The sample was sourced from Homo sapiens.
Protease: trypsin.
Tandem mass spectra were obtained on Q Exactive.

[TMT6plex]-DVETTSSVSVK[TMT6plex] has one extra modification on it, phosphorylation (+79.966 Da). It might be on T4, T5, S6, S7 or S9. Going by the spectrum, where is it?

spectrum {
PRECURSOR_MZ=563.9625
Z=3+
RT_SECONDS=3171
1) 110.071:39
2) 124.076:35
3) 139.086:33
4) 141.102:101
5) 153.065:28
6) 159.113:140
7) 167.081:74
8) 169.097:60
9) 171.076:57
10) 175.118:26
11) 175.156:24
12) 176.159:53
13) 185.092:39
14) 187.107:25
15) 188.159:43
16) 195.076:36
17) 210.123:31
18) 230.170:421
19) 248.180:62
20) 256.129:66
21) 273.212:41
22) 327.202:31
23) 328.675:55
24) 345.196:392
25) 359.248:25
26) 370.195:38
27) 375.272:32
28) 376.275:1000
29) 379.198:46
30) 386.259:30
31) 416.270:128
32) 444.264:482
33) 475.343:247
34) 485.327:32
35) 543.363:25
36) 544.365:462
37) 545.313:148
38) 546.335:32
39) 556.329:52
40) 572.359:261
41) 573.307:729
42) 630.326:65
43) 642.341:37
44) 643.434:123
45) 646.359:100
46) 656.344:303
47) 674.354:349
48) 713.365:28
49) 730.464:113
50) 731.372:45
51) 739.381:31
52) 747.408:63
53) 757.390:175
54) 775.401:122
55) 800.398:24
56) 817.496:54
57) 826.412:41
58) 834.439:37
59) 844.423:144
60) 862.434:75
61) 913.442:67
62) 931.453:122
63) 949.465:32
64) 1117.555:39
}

There is a fit between y3 at 642.341 and b7 at 949.465 and S9, and none between y3 at 642.341 and b7 at 949.465 and S7. The signal assigned to y3 at 642.341, b6 at 862.434 and b7 at 949.465 is compatible with S9 and not with S6. What is seen for y3 at 642.341, b5 at 775.401 and b6 at 862.434 fits S9 and does not fit T5. Modification site S9, peptide [TMT6plex]-DVETTSSVS[Phospho]VK[TMT6plex].

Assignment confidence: secure, 99%
Assignments: 159.11 [internal SV-CO]; 169.10 [internal SV-H2O]; 187.11 [internal SV]; 230.17 [intact tag]; 345.20 [b1]; 359.25 [y1-NH3]; 376.28 [y1]; 416.27 [a2]; 444.26 [b2]; 475.34 [y2]; 544.37 [y3-H3PO4]; 545.31 [a3]; 573.31 [b3]; 642.34 [y3]; 643.43 [y4-H3PO4]; 646.36 [a4]; 656.34 [b4-H2O]; 674.35 [b4]; 730.46 [y5-H3PO4]; 747.41 [a5]; 757.39 [b5-H2O]; 775.40 [b5]; 817.50 [y6-H3PO4]; 834.44 [a6]; 844.42 [b6-H2O]; 862.43 [b6]; 931.45 [b7-H2O]; 949.47 [b7]